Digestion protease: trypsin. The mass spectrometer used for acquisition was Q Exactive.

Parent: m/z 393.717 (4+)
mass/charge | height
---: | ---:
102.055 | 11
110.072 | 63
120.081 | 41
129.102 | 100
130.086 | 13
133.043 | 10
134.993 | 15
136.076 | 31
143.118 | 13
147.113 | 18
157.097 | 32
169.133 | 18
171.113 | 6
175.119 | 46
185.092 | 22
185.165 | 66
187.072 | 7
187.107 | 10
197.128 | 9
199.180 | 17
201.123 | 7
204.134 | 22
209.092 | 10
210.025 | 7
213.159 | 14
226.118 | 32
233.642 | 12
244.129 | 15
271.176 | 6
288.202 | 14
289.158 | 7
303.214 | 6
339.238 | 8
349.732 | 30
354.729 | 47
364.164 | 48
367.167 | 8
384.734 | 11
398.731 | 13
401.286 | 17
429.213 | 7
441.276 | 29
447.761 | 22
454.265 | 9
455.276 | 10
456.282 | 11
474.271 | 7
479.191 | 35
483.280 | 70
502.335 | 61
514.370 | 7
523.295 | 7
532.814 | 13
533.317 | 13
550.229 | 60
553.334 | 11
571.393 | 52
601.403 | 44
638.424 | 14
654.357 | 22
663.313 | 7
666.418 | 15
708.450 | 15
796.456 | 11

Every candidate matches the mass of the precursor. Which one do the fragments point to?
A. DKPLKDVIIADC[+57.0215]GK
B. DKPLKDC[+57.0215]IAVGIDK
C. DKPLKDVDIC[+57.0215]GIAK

The answer is A. Looking at matched b and y ions, we get 11 for A, 4 for B and 5 for C.

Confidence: almost certain
Peak assignments:
* 129.102 = y1-H2O
* 550.229 = y5
* 364.164 = y3
* 479.191 = y4
* 226.118 = b2-H2O
* 204.134 = y2
* 147.113 = y1
* 244.129 = b2
* 666.418 = internal PLKDVI
* 398.731 = b7 2+
* 130.086 = y1-NH3
* 553.334 = internal PLKDV
* 456.282 = internal LKDV
* 796.456 = b7
* 455.276 = b8 2+
* 133.043 = C(cam) immonium
* 187.107 = y2-NH3
* 454.265 = b4
* 339.238 = internal KPL
* 663.313 = y6